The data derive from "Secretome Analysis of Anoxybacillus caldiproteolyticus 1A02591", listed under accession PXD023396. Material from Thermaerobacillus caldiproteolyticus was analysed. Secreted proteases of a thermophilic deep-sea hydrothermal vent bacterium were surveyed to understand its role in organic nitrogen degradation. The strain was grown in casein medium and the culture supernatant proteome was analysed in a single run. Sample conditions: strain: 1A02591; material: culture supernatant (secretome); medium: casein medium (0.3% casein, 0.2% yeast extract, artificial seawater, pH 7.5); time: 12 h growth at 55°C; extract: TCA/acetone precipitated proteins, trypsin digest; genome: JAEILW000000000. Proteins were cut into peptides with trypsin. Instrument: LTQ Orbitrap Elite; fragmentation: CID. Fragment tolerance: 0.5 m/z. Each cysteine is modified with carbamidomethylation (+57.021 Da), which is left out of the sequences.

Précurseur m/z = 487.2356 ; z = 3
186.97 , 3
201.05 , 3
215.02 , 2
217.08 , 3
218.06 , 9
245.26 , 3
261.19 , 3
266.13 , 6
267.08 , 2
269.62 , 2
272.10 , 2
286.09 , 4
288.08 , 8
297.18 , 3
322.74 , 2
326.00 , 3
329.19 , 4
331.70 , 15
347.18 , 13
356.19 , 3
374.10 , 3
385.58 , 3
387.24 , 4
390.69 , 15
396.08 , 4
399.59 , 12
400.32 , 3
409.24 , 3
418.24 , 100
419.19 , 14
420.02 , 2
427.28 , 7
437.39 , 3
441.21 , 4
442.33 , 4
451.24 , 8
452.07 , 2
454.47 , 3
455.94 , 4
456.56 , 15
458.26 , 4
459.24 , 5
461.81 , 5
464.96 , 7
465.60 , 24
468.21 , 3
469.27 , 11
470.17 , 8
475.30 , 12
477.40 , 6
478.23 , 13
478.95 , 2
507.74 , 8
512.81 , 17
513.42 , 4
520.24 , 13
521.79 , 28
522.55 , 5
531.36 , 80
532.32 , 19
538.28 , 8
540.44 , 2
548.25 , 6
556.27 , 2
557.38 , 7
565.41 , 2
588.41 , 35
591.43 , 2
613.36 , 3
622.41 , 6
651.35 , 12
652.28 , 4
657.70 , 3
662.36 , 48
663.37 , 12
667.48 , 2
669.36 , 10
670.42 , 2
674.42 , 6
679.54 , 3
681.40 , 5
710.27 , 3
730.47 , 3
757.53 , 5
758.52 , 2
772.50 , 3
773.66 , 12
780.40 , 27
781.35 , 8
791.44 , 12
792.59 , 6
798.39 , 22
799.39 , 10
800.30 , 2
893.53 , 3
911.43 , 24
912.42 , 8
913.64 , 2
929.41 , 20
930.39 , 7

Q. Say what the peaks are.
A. 218.06: y2 +AK, 347.18: y3 +E, 418.24: y4 +A, 531.36: y5 +L, 662.36: y6 +M, 331.70: y6(2+), 791.44: y7 +E, 217.08: b2 +ES, 538.28: b5 +HLA, 669.36: b6 +M, 798.39: b7 +E, 399.59: b7(2+), 929.41: b8 +M, 465.60: b8(2+), 521.79: b9(2+) +L, 329.19: y3-H2O, 520.24: b5-H2O, 651.35: b6-H2O, 780.40: b7-H2O, 390.69: b7-H2O(2+), 911.43: b8-H2O, 512.81: b9-H2O(2+), 419.19: y4 iso1, 532.32: y5 iso1, 652.28: b6-H2O iso1, 663.37: y6 iso1, 670.42: b6 iso1, 781.35: b7-H2O iso1, 792.59: y7 iso1, 799.39: b7 iso1, 912.42: b8-H2O iso1, 930.39: b8 iso1

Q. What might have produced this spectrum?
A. ESHLAMEMLAEAK (prob. 99%)

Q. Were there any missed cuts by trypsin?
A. Missed cleavages: none.

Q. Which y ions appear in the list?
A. y2, y3, y4, y5, y6 and y7.

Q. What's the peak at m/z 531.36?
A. The peak at m/z 531.36 comes from y5, that is, the last 5 residues (LAEAK), charge 1+.